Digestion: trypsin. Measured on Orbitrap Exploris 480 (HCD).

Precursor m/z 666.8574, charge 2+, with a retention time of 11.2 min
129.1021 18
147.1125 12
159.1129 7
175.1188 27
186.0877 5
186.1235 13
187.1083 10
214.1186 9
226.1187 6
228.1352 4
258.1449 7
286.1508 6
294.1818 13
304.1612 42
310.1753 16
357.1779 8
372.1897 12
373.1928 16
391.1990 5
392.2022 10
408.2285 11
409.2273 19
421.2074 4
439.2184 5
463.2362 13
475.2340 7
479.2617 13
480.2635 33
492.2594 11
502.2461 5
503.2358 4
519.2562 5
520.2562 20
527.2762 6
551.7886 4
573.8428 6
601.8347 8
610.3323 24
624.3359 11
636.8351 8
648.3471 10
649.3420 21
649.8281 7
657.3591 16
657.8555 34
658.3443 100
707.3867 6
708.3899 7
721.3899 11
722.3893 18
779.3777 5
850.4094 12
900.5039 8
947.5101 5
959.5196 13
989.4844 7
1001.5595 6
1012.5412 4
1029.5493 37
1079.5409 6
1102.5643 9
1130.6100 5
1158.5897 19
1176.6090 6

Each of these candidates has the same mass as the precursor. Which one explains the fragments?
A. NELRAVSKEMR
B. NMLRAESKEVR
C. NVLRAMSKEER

Best fit: C
Per candidate, the matched b and y ions number 3 for A, 2 for B and 8 for C.

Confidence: 0.99
Fragment assignments:
175.1188 → y1
304.1612 → y2
779.3777 → y6
850.4094 → y7
214.1186 → b2
900.5039 → b8
1029.5493 → b9
1158.5897 → b10
286.1508 → y2-H2O
989.4844 → y8-NH3
1102.5643 → y9-NH3
551.7886 → y9-NH3++
310.1753 → b3-NH3
186.1235 → a2
1001.5595 → a9
657.8555 → precursor-H2O++
658.3443 → precursor-NH3++
258.1449 → KE internal
Likely interfering peptide: ERVPQPPPGPEK, charge 2, m/z 665.86; its peaks: y1 147.1125, b5 610.3323, y6 624.3359, b6 707.3867, y7 721.3899